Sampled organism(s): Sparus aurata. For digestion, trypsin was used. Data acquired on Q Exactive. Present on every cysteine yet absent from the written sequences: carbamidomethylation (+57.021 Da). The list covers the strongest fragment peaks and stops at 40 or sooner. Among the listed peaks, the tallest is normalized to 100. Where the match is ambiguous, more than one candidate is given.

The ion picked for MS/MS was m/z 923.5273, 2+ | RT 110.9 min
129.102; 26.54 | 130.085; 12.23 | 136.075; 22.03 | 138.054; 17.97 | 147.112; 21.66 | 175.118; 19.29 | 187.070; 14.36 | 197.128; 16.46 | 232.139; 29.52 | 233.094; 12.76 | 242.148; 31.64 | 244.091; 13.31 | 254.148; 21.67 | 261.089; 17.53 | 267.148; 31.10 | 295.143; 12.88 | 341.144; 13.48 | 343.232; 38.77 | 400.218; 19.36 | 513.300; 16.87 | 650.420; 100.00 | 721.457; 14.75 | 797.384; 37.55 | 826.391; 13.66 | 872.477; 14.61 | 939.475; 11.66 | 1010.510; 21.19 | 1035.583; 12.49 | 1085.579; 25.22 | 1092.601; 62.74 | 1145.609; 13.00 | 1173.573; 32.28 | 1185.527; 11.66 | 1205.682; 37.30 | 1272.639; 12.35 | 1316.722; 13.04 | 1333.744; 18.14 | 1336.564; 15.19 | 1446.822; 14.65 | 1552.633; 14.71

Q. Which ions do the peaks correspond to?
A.
  129.102 y1-H2O
  130.085 y1-NH3
  147.112 y1
  187.070 int(GE)
  197.128 int(PV)
  242.148 int(LQ)
  244.091 int(GGE)
  254.148 b3-H2O
  343.232 y3
  400.218 b4
  513.300 b5
  650.420 y6
  721.457 y7
  1035.583 y10
  1092.601 y11
  1205.682 y12
  1316.722 y13-NH3
  1333.744 y13
  1446.822 y14

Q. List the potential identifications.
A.
1. ASLQLQLGGEQAPPLPVK: very high

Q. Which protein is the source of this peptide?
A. Rho guanine nucleotide exchange factor 15b (arhgef15b, A0A671VR00), residues 100 to 117.

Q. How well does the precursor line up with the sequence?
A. m/z calculated: 923.5253. Resulting error: +2.2 ppm.